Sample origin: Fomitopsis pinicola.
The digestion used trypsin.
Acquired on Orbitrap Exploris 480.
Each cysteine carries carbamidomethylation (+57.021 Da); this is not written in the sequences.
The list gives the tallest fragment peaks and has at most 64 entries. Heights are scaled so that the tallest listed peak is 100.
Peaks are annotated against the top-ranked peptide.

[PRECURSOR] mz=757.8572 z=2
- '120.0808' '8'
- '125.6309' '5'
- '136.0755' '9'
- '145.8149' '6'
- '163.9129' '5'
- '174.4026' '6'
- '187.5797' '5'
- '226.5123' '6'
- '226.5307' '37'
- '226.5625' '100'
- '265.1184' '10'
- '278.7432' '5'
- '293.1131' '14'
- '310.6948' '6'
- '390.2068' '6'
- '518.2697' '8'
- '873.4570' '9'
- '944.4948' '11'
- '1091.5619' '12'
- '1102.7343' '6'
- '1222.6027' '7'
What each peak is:
390.2068: y3 +QSR
518.2697: y4 +Q
873.4570: y7 +QNL
944.4948: y8 +A
1091.5619: y9 +F
1222.6027: y10 +M
293.1131: b2 +YE
265.1184: a2
120.0808: imm. F
136.0755: imm. Y
Putative IDs: {"YEMFAQNLQQSR": "99%"}
Error: +1.0 ppm
Share of listed intensity explained: 34%
Cleavages seen: 6 of 11
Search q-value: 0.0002
Measured neutral mass: 1513.700 Da
Order not fixed by the main ion series: Y1-E2, Q6-L8, Q10-R12